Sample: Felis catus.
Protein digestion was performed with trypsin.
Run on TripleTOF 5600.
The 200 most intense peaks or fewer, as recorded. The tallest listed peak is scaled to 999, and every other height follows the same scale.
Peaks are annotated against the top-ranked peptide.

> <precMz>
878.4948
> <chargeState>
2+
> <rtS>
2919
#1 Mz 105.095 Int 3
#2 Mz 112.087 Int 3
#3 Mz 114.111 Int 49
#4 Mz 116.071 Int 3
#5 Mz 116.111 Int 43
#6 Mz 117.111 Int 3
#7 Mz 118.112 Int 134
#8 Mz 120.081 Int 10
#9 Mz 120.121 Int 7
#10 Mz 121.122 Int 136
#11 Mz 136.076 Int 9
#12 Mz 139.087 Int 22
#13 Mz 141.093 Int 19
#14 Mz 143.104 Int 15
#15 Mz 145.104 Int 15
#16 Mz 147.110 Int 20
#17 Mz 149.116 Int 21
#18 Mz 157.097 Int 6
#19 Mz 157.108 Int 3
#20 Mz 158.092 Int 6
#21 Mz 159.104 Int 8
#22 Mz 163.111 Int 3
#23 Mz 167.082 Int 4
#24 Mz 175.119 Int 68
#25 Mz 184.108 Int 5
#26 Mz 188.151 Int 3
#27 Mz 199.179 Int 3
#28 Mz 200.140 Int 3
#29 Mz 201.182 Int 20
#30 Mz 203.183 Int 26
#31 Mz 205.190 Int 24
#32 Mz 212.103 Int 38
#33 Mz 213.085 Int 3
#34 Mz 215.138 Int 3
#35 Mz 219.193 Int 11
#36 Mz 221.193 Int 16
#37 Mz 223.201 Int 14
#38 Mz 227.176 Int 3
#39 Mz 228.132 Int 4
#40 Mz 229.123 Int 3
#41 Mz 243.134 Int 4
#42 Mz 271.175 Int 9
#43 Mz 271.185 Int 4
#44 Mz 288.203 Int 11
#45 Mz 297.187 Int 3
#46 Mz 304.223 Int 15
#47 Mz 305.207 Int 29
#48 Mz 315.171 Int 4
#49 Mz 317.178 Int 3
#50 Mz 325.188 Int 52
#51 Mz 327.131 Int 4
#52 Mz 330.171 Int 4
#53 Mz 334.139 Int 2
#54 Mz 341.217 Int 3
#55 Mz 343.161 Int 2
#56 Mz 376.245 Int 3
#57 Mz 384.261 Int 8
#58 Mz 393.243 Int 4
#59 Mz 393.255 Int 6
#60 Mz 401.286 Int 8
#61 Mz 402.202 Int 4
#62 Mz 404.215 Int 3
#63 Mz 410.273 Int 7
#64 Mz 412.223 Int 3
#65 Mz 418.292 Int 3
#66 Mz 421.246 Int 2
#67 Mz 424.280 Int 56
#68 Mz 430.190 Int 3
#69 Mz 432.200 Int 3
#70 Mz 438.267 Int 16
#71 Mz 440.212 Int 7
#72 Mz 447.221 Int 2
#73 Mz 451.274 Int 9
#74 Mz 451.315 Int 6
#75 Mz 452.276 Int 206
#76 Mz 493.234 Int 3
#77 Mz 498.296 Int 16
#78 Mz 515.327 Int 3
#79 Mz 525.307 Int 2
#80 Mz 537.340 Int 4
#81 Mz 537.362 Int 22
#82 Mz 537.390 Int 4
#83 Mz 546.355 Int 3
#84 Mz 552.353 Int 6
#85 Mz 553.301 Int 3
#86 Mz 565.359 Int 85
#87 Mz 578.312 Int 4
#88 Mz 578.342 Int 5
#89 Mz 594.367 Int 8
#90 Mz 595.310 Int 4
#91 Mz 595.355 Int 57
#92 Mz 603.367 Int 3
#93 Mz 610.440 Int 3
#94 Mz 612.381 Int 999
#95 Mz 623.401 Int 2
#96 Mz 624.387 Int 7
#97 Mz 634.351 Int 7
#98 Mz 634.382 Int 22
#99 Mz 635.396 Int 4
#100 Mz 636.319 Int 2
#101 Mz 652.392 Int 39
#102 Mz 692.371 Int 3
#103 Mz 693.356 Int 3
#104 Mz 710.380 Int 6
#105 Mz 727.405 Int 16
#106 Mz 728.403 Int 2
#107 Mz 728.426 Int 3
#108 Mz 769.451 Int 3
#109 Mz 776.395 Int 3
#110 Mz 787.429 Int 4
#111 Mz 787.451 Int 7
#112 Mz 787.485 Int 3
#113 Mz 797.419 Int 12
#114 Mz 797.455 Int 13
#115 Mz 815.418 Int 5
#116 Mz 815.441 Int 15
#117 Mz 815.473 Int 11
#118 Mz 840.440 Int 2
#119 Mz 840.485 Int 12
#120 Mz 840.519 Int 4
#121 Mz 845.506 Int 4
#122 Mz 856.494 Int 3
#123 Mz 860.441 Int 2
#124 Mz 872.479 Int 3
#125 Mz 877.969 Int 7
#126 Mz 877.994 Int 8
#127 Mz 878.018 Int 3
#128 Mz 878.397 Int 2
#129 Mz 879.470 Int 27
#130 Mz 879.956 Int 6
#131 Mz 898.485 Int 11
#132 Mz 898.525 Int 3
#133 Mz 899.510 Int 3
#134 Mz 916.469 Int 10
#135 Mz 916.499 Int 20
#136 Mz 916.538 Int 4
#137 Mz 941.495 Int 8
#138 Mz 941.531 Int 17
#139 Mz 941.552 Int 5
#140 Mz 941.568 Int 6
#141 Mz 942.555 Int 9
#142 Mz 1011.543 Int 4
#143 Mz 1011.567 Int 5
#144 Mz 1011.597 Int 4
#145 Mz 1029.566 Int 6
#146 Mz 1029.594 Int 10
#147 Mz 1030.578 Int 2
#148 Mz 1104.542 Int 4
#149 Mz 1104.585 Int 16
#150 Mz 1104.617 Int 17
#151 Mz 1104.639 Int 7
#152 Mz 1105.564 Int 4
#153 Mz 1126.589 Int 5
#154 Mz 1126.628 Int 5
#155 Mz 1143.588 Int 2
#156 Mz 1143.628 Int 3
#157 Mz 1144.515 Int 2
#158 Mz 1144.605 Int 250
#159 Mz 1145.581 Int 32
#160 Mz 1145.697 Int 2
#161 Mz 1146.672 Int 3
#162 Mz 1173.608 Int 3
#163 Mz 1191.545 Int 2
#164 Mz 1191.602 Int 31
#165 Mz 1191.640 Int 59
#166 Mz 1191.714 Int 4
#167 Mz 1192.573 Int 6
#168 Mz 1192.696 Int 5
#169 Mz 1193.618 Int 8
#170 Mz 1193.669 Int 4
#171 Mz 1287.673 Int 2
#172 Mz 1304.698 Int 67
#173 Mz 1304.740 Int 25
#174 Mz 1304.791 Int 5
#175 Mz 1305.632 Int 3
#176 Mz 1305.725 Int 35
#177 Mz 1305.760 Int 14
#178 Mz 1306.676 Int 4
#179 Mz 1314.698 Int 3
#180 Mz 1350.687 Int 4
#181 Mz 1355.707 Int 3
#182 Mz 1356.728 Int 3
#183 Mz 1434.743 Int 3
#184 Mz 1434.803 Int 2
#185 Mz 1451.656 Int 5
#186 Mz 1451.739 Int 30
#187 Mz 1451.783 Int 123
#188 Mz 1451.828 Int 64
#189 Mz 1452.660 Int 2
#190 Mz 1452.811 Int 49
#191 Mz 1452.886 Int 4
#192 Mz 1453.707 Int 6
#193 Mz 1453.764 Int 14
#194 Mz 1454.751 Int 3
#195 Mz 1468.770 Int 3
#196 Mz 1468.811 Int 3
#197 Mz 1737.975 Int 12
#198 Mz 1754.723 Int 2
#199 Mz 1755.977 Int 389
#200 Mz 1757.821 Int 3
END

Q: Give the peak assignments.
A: 112.087 (immonium R-NH3), 114.111 (tag reporter), 116.111 (tag reporter), 117.111 (tag reporter), 118.112 (tag reporter), 120.121 (tag reporter), 121.122 (tag reporter), 136.076 (immonium Y), 157.108 (y1-H2O), 158.092 (y1-NH3), 175.119 (y1), 184.108 (internal PN-CO), 199.179 (internal LI-CO), 200.140 (internal NL-CO), 212.103 (internal PN), 213.085 (internal DP), 215.138 (internal TL), 227.176 (internal LI), 228.132 (internal NL), 271.175 (y2-NH3), 288.203 (y2), 325.188 (internal PNL), 327.131 (internal DPN), 341.217 (internal NLI), 384.261 (y3-NH3), 401.286 (y3), 424.280 (a1), 438.267 (internal PNLI), 440.212 (internal LDPN), 452.276 (b1), 498.296 (y4-NH3), 515.327 (y4), 537.362 (a2), 565.359 (b2), 595.355 (y5-NH3), 612.381 (y5), 624.387 (a3), 634.382 (b3-H2O), 652.392 (b3), 710.380 (y6-NH3), 727.405 (y6), 728.403 (y6 13C), 797.455 (b4-H2O), 815.473 (b4), 840.485 (y7), 898.485 (b5-H2O), 916.499 (b5), 941.531 (y8), 1011.567 (b6-H2O), 1029.594 (b6), 1104.617 (y9), 1126.589 (b7-H2O), 1144.605 (b7), 1173.608 (y10-H2O), 1191.640 (y10), 1287.673 (y11-NH3), 1304.740 (y11), 1355.707 (b9), 1451.783 (b10-NH3), 1468.811 (b10), 1755.977 (precursor)

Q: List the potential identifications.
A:
- (itraq8)-FLSYTLDPNLIR: 99%

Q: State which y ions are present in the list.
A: y1, y2, y3, y4, y5, y6, y7, y8, y9, y10 and y11.